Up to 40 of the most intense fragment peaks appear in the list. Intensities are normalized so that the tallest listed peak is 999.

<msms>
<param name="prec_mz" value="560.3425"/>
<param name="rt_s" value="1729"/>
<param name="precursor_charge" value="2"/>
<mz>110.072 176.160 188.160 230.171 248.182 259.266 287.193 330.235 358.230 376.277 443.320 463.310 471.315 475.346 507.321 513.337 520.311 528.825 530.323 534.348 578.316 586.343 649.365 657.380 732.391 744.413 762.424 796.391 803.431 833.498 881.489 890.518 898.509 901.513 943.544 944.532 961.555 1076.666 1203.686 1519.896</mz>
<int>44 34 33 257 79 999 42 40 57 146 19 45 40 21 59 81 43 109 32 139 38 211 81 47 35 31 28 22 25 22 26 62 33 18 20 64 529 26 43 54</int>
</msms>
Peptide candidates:
1. [+229.1629]-GALDASK[+229.1629] | very high, 99%
Mods: a TMT 6/10/11-plex tag on the N-terminus and a TMT 6/10/11-plex tag on K7
Elemental formula: C43[13C]8H88N10[15N]2O15
Intensity explained: 29%
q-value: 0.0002
From protein: Glucose-6-phosphate isomerase (pgi, P80860)
Protein positions: 232-238
Species: Bacillus subtilis
Measured neutral mass: 1118.670 Da
Order taken from the database: none
Fragment ions: 376.277: y1, 463.310: y2, 534.348: y3, 833.498: y6, 287.193: b1, 358.230: b2, 471.315: b3, 586.343: b4, 657.380: b5, 744.413: b6, 330.235: a2, 443.320: a3, 230.171: cleaved tag

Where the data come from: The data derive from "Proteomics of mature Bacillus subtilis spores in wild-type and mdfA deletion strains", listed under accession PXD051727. Source organism: Bacillus subtilis PY79. Sample details: strain: PY79; material: mature spores; extract: high pH reversed-phase peptide fraction; fraction: 4. Digest: trypsin. Measurements were performed with Orbitrap Fusion as the instrument.